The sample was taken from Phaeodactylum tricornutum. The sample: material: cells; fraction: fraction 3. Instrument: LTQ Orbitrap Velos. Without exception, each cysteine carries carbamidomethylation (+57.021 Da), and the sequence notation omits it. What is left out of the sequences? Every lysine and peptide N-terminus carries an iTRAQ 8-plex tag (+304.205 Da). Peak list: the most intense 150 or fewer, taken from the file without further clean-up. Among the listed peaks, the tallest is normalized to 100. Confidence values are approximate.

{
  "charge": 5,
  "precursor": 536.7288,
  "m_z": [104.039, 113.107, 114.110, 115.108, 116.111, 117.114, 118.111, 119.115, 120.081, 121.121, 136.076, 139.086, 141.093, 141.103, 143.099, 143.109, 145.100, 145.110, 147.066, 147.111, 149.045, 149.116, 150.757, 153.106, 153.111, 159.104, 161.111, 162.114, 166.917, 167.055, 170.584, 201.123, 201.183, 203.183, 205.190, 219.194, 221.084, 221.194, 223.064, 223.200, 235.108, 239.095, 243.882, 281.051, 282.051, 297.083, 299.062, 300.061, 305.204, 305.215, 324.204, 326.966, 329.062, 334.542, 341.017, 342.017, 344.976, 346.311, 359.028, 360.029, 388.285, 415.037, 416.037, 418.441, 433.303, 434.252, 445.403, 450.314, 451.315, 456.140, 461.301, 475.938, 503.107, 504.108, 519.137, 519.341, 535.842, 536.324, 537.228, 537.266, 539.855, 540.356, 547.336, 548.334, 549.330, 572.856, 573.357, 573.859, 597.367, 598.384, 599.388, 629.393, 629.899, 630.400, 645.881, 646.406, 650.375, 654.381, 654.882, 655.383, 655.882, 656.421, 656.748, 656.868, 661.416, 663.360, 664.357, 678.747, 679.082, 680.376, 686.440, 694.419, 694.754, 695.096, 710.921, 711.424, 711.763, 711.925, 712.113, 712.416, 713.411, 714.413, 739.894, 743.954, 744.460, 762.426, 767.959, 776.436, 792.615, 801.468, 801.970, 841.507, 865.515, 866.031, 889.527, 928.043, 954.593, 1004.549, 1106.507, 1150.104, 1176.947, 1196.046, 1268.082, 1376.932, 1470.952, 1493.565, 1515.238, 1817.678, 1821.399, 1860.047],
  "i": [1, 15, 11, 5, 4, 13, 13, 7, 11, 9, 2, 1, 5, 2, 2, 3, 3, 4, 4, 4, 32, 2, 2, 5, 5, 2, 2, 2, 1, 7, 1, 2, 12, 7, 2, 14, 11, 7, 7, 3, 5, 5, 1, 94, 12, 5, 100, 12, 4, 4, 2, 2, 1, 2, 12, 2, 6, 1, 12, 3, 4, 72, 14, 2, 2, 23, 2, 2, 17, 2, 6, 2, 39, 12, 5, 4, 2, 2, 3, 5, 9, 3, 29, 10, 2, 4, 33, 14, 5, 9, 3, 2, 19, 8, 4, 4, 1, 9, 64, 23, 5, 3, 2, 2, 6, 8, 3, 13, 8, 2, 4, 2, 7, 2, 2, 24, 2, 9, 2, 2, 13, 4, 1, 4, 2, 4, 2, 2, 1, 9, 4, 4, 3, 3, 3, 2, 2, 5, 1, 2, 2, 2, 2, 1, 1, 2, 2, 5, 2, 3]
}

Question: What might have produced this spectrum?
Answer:
1. EIVKDDIIKDFK (confident)

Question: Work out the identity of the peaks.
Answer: b6^2+ 654.88 | y4^2+ 573.36 | b2 547.34 | b7^2+ 711.42 | b1 434.25 | b6^2+ 13C 655.38 | y5^2+ 629.90 | y1 451.32 | tag reporter 113.11 | y4^2+ 13C 573.86 | tag reporter 117.11 | y3 713.41 | y9^3+ 678.75 | tag reporter 118.11 | tag reporter 114.11 | b2 13C 548.33 | b4^2+ 539.86 | b7^2+ 13C 711.93 | y2 598.38 | tag reporter 121.12 | y8^2+ 801.47 | y9^3+ 13C 679.08 | internal-KDD 663.36 | y5^2+ 13C 630.40 | tag reporter 119.12 | b10^3+ 694.75 | internal-IKD 661.42 | tag reporter 115.11 | b6^2+ 13C2 655.88 | b5^2+ 597.37 | b3 646.41 | y7^2+ 743.95 | y6^2+ 686.44 | tag ion 305.22 | b6-H2O^2+ 645.88 | a2 519.34 | internal-VKDD 762.43 | y3 13C 714.41 | tag reporter 116.11 | y8^2+ 13C 801.97 | y2 13C 599.39 | b4^2+ 13C 540.36 | internal-KDD 13C 664.36 | b10^3+ 13C 695.10 | y7^2+ 13C 744.46 | y1-H2O 433.30 | b7^2+ 13C2 712.42 | b2 13C2 549.33 | internal-KDDI 776.44 | b8^2+ 767.96